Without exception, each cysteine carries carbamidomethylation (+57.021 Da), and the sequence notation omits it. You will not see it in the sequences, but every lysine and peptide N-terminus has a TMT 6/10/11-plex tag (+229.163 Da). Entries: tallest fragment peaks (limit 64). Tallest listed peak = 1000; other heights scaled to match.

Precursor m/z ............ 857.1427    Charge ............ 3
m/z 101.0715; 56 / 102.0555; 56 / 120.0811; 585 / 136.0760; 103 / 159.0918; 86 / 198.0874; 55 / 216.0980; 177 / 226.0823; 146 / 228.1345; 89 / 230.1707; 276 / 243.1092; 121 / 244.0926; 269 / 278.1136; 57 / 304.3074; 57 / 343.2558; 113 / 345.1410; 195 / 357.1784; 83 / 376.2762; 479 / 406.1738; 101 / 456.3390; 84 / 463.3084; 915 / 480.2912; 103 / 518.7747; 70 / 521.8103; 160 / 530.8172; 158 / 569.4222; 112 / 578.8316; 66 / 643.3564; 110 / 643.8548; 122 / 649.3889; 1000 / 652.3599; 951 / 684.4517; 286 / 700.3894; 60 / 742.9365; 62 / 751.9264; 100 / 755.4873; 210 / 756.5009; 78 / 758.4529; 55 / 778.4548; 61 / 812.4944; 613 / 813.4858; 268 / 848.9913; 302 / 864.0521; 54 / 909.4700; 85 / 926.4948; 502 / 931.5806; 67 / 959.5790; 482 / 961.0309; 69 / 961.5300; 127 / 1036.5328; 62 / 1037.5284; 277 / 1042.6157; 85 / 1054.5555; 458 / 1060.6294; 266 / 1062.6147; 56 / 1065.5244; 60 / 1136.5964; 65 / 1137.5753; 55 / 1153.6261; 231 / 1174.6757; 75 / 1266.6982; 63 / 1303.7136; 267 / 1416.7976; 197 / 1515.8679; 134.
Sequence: ILLDAGFTNELVQNYWSK
Match confidence: 99%
Modified residues: only the fixed ones; Calculated monoisotopic mass: 2568.3994 Da; Precursor mass error: +2.7 ppm; Matched intensity: 70%; Bonds covered: 15 of 17; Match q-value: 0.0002; Protein's organism: Rattus norvegicus
Fragment matches:
imm. Q	101.07
imm. E	102.06
imm. F	120.08
imm. Y	136.08
imm. W	159.09
int(TN-H2O)	198.09
int(TN)	216.10
int(NE-H2O)	226.08
int(VQ)	228.13
whole tag	230.17
int(QN)	243.11
int(NE)	244.09
int(NY)	278.11
b1+	343.26
int(TNE)	345.14
int(NEL)	357.18
y1+	376.28
int(QNY)	406.17
b2+	456.34
y2+	463.31
y6-H2O++	518.77
b3+	569.42
y3+	649.39
b4+	684.45
b5+	755.49
y5-NH3+	909.47
y5+	926.49
a7+	931.58
b7+	959.58
y6-NH3+	1037.53
b8-H2O+	1042.62
y6+	1054.56
b8+	1060.63
y7-NH3+	1136.60
y7+	1153.63
b9+	1174.68
y8+	1266.70
b10+	1303.71
b11+	1416.80
b12+	1515.87

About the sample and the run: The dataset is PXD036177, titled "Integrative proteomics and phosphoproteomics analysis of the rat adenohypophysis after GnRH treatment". Organism of origin: Rattus norvegicus. Sample details: material: adenohypophysis; multiplexed conditions: negative control and GnRH (gonadorelin) treated. Protein cleavage by trypsin. The instrument was Q Exactive HF, and the fragmentation method was HCD.